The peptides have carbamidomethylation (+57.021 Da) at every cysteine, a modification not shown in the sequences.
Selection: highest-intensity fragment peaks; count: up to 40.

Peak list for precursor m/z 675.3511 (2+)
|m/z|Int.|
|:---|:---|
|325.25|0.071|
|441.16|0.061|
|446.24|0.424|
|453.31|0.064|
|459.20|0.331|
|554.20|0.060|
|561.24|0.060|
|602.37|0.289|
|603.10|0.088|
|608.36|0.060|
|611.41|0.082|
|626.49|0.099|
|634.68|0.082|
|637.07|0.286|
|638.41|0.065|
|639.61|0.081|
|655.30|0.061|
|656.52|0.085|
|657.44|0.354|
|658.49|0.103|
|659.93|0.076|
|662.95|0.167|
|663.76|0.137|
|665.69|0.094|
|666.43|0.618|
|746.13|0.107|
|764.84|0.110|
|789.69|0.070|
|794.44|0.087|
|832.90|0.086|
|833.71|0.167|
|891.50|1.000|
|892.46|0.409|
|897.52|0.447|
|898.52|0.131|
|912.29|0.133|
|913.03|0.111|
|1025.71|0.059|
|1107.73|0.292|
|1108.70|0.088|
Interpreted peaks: 626.49 y6, 794.44 y8 +PA, 891.50 y9 +P, 446.24 y9^2, 561.24 y11^2 +ET, 459.20 b4, 608.36 y6-H2O, 441.16 b4-H2O, 666.43 parent-H2O^2, 892.46 y9 isotope
Best candidate: IDETPPAPVEGPK
Confidence: 0.90
PTMs: none | Molecular formula: C60H96N14O21 | Matched intensity: 44% | Bonds covered: 4 of 12 | From protein: Uncharacterized protein (KP509_12G082700, A0A8T2TKM8) | Position in protein: 188-200

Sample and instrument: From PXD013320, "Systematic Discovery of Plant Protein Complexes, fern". Biological source: Ceratopteris richardii. Digest: trypsin. Instrument | Orbitrap Fusion. MS2 resolution: low (0.5 m/z tolerance).